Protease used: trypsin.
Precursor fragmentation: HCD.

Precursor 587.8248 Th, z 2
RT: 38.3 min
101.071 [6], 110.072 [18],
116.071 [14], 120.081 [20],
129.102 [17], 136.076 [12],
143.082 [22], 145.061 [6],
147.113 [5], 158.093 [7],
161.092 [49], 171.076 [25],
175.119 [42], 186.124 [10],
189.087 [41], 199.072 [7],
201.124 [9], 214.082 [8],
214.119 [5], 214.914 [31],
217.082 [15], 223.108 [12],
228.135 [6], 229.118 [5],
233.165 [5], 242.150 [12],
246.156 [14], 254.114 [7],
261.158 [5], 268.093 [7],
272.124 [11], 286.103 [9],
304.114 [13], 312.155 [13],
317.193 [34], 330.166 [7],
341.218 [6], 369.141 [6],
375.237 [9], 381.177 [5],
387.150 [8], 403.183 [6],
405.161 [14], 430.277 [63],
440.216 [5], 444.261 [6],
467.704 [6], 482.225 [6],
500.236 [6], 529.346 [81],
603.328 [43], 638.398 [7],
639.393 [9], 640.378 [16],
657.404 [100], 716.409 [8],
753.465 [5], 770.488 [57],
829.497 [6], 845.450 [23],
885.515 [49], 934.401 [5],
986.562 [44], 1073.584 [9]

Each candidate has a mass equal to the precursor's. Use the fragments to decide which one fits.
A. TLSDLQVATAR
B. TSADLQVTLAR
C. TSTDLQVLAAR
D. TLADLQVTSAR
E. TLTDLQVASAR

Answer: C

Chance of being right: 99%
Labelled peaks: y1 (175.119), y2 (246.156), y3 (317.193), y4 (430.277), y5 (529.346), y6 (657.404), y7 (770.488), y8 (885.515), y9 (986.562), b2 (189.087), b4 (405.161), y1-NH3 (158.093), y6-NH3 (640.378), y7-NH3 (753.465), b2-H2O (171.076), b3-H2O (272.124), b4-H2O (387.150), b5-H2O (500.236), a2 (161.092), internal-AA (143.082), internal-TD-H2O (199.072), internal-DL-CO (201.124), internal-TD (217.082), internal-QV (228.135), internal-DL (229.118), internal-LQ (242.150), internal-STD-H2O (286.103), internal-STD (304.114), internal-TDL-H2O (312.155), internal-TDL (330.166), internal-LQV (341.218), imm Q (101.071)